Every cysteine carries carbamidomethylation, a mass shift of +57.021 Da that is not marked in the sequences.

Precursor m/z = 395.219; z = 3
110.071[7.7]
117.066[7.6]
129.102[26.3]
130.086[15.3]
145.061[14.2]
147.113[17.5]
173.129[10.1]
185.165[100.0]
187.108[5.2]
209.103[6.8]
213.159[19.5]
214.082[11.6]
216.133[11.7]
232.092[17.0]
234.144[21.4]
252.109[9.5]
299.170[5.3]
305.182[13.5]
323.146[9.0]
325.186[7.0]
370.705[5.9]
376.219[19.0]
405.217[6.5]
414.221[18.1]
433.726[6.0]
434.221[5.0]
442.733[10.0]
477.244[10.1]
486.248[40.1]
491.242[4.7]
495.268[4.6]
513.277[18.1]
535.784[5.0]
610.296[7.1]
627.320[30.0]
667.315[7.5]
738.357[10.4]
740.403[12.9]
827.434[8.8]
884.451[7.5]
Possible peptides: {"IVSGSLNHAASK": "near certain, 99%"}
Chemical formula: C50H86N16O17 | Monoisotopic mass: 1182.6357 Da | Matched intensity: 92% | Protein's organism: Homo sapiens | Observed mass: 1182.635 Da | Residues whose order the peaks leave open: none
Annotation:
  110.071 imm H
  117.066 SG-CO internal
  129.102 y1-H2O
  130.086 y1-NH3
  145.061 SG internal
  147.113 y1
  185.165 a2
  187.108 VS internal
  209.103 HA internal
  213.159 b2
  214.082 SGS-H2O internal
  216.133 y2-H2O
  232.092 SGS internal
  234.144 y2
  252.109 NH internal
  305.182 y3
  323.146 NHA internal
  370.705 y7^2+
  376.219 y4
  405.217 y8-H2O^2+
  414.221 y8^2+
  433.726 y9-H2O^2+
  434.221 y9-NH3^2+
  442.733 y9^2+
  477.244 y10-H2O^2+
  486.248 y10^2+
  495.268 y5-H2O
  513.277 y5
  535.784 y11^2+
  610.296 y6-NH3
  627.320 y6
  740.403 y7
  827.434 y8
  884.451 y9

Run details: The material is from Homo sapiens. The spectra were recorded with HCD fragmentation.